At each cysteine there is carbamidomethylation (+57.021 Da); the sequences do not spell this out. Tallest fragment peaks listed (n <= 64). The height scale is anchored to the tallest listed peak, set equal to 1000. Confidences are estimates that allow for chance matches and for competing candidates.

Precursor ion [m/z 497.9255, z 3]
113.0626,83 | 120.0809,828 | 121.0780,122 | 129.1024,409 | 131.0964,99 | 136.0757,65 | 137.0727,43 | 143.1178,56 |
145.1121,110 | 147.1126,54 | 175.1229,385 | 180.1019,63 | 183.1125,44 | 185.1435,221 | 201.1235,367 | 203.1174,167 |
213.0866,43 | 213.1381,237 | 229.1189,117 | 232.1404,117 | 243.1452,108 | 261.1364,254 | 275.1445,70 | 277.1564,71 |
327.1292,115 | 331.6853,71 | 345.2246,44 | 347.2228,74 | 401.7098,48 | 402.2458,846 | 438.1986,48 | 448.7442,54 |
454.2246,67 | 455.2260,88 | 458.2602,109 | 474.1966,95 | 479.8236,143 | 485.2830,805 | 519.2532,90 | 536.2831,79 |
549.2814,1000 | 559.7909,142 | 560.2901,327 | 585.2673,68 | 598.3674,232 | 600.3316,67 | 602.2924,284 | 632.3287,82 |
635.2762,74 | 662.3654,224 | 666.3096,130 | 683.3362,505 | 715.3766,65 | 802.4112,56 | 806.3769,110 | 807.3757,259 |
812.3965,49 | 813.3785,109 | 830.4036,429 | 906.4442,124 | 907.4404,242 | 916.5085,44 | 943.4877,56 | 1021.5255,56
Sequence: DIKPDNFLM[Oxidation]GLGR (0.50); alternatively DLKPDNFLM[Oxidation]GLGR (0.50)
The sequence fits with Ile and with Leu.
Precursor neutral mass: 1490.755 Da
Fragment annotation under the best match: 232.1404 is y(2) | 345.2246 is y(3) | 402.2458 is y(4) | 549.2814 is y(5) | 275.1445 is y(5)^2 | 662.3654 is y(6) | 331.6853 is y(6)^2 | 632.3287 is y(11)^2 | 229.1189 is b(2) | 683.3362 is b(6) | 830.4036 is b(7) | 943.4877 is b(8) | 485.2830 is y(5)-CH4SO | 243.1452 is y(5)-CH4SO^2 | 598.3674 is y(6)-CH4SO | 906.4442 is y(8)-NH3 | 600.3316 is y(11)-CH4SO^2 | 666.3096 is b(6)-NH3 | 812.3965 is b(7)-H2O | 813.3785 is b(7)-NH3 | 201.1235 is a(2) | 802.4112 is a(7) | 213.0866 is internal PD | 327.1292 is internal PDN | 455.2260 is internal KPDN | 474.1966 is internal PDNF | 120.0809 is immonium F

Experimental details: Sample organism: Arabidopsis thaliana. Sample details: material: aerial parts; treatment: wind 4 m/s for 5 min; genotype: MKK2-TurboID transgenic. The experiment used Orbitrap Fusion Lumos as its mass spectrometer.